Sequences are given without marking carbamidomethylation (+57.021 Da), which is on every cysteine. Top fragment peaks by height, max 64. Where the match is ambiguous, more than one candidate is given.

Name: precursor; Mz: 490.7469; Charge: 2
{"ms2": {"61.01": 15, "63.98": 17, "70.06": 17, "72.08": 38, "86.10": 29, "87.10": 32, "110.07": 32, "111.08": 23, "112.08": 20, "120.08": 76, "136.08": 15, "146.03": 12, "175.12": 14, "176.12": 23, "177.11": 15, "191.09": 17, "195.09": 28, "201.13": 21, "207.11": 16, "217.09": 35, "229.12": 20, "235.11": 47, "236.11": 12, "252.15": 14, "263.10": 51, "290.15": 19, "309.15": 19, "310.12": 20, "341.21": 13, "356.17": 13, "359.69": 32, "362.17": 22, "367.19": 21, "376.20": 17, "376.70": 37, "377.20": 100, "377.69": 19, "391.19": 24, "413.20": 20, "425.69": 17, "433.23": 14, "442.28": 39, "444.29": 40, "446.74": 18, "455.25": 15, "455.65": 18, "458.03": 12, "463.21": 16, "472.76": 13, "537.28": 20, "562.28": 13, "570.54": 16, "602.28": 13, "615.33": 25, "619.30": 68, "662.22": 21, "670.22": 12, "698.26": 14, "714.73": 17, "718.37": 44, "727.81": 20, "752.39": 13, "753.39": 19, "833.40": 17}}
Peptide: FDVEVTDR
Reliability: good
Modifications: none
Molecular formula: C42H65N11O16
Monoisotopic mass: 979.4611 Da
Source protein: Uncharacterized protein (HFX_1678, I3R574)
Neutral mass: 979.479 Da
Peak assignments:
- 72.08: V immonium
- 120.08: F immonium
- 175.12: y1
- 235.11: a2
- 263.10: b2
- 290.15: y2
- 359.69: y6^2+
- 362.17: b3
- 391.19: y3
- 602.28: y5-NH3
- 619.30: y5
- 718.37: y6
- 833.40: y7

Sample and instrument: The sample under study is from Haloferax mediterranei ATCC 33500. The sample: strain: R-4 (ATCC 33500); material: membrane fraction (detergent micelles); genotype: wild type; treatment: anaerobic with 50 mM nitrate (denitrifying); time: 6 days anaerobic incubation; medium: 20% salt water with 0.5% yeast extract; extract: Triton X-100 solubilised membrane proteins; method: reversed-phase peptide LC, positive ESI QTOF, Auto MS/MS. Peptides were generated by digestion with trypsin. Fragmentation method: CID.